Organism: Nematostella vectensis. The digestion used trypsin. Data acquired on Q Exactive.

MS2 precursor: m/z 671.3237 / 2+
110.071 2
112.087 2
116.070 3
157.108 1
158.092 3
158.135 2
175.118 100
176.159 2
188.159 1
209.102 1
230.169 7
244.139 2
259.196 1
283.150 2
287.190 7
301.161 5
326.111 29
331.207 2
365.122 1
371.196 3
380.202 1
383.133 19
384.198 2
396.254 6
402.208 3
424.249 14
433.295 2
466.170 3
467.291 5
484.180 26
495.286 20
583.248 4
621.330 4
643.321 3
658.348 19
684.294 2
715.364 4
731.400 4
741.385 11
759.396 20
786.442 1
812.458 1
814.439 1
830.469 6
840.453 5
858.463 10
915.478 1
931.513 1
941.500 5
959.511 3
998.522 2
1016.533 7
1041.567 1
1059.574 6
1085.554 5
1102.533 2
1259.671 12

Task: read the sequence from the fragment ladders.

The precursor, m/z 671.3237 with charge state 2+, has neutral mass 1340.633 Da.

Reading the y ions from the C-terminus, with water plus a proton (19.018) as the start:
y1 175.118: +156.100 = R
y2 326.111: +150.993 = C(+47.98)
y3 383.133: +57.022 = G
y4 484.180: +101.047 = T
y5 583.248: +99.068 = V
y6 684.294: +101.046 = T
Last y ion to whole peptide (MH+): 657.35 = a gap that this step does not resolve

b-ion series, N-terminus onward, starting at 1.007 (a proton):
b1 287.190: +286.183 = G with the terminal +229.16
b2 424.249: +137.059 = H
b3 495.286: +71.037 = A
b4 658.348: +163.062 = Y
b5 759.396: +101.048 = T
b6 858.463: +99.067 = V
b7 959.511: +101.048 = T
b8 1016.533: +57.022 = G
Mass difference, last b ion to MH+ minus H2O: 307.10 = a gap that may be C(+57.02) + F (this step gives no order)

Match = [+229.1629]-GHAYTVTGC[+47.9847]R, mass (calc.) = 1340.635 Da.

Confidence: fairly confident
Labelled peaks: 175.118: y1 +R, 326.111: y2 +C[+47.9847], 383.133: y3 +G, 484.180: y4 +T, 583.248: y5 +V, 684.294: y6 +T, 287.190: b1 +[+229.1629]-G, 424.249: b2 +H, 495.286: b3 +A, 658.348: b4 +Y, 759.396: b5 +T, 380.202: b5^2, 858.463: b6 +V, 959.511: b7 +T, 1016.533: b8 +G, 157.108: y1-18, 158.092: y1-17, 365.122: y3-18, 466.170: y4-18, 741.385: b5-18, 371.196: b5-18^2, 840.453: b6-18, 941.500: b7-18, 998.522: b8-18, 259.196: a1, 396.254: a2, 467.291: a3, 731.400: a5, 830.469: a6, 931.513: a7, 209.102: int. HA, 110.071: imm H, 112.087: imm R-17, 230.169: whole tag